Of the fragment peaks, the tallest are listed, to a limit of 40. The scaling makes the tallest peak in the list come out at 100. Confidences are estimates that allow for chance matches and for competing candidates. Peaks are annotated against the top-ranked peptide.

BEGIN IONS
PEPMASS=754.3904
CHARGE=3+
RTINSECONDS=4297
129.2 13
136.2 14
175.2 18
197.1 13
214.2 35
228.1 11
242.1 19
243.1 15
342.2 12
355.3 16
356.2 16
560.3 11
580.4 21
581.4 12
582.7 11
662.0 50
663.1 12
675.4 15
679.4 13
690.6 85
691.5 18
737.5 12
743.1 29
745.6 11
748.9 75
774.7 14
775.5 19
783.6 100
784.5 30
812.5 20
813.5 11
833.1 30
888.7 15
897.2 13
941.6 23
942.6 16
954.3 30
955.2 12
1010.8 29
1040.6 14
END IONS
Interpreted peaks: 175.2 = y1+ +R, 675.4 = y5+, 812.5 = y6+ +H, 941.6 = y7+ +E, 1040.6 = y8+ +V, 662.0 = y11++ +PNA, 690.6 = y12++ +G, 783.6 = y13++ +W, 833.1 = y14++ +V, 954.3 = y16++ +NQ, 1010.8 = y17++ +L, 242.1 = b2+ +QL, 355.3 = b3+ +L, 580.4 = b5-NH3+, 679.4 = b6-NH3+, 214.2 = a2+, 897.2 = y15++ or b16-H2O++, 136.2 = imm. Y, 813.5 = y6+ isotope, 942.6 = y7+ isotope
Likeliest peptide: QLLNQVWGPNAVEHSHYLR (firm)
Mods: none; Theoretical neutral mass: 2260.1501 Da; Precursor error: -0.3 ppm; Matched intensity: 61%; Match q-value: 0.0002; Residues whose order the peaks leave open: Q1-L2, N4-Q5, P9-A11, S15-L18

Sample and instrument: Digestion: trypsin. Mass spectrometer Orbitrap Fusion, fragmentation HCD. MS2 resolution: low (0.5 m/z tolerance).